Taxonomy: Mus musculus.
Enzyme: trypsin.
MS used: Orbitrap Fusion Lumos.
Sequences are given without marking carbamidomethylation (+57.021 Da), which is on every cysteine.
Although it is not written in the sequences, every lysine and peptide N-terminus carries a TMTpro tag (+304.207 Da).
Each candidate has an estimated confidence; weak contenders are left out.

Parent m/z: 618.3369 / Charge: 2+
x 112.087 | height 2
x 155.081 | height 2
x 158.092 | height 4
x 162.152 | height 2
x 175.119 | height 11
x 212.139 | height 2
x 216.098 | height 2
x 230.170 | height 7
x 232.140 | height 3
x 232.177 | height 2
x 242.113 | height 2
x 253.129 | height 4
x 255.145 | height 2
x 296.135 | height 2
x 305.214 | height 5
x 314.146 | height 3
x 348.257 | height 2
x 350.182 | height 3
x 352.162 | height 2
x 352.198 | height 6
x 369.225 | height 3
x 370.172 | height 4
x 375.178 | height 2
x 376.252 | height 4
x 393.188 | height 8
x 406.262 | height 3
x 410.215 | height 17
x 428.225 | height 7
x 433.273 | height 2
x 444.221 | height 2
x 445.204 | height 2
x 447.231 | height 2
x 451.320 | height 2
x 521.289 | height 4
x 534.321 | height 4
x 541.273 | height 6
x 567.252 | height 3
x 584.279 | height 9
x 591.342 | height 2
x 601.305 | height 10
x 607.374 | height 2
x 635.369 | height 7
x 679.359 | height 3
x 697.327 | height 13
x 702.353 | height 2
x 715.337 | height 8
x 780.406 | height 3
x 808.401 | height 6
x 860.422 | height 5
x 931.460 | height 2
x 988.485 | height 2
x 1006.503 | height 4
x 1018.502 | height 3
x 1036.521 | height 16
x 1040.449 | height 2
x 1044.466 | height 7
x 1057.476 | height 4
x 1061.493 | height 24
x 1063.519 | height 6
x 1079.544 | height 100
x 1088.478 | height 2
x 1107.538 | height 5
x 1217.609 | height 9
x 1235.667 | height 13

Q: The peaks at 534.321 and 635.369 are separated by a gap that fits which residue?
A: The separation is 101.048, consistent with threonine (T) at residue mass 101.048.

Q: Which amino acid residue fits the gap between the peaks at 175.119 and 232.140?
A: Peak-to-peak difference 57.021; matches glycine (G), residue mass 57.021.

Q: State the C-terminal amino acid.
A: Arginine (R)

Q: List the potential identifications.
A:
1. AGTTPGSQGR (very high, 99%)

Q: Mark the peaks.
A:
| m/z | ion |
|---|---|
| 175.119 | y1 |
| 232.140 | y2 |
| 447.231 | y4 |
| 601.305 | y6 |
| 702.353 | y7 |
| 860.422 | y9 |
| 376.252 | b1 |
| 433.273 | b2 |
| 534.321 | b3 |
| 635.369 | b4 |
| 158.092 | y1-NH3 |
| 584.279 | y6-NH3 |
| 348.257 | a1 |
| 607.374 | a4 |
| 1235.667 | p |
| 112.087 | immonium R-NH3 |
| 305.214 | tag ion |

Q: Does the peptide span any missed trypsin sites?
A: None.

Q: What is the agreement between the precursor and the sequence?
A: The calculated m/z is 618.3368, so the error is +0.2 ppm.

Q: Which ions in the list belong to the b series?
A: b1, b2, b3 and b4.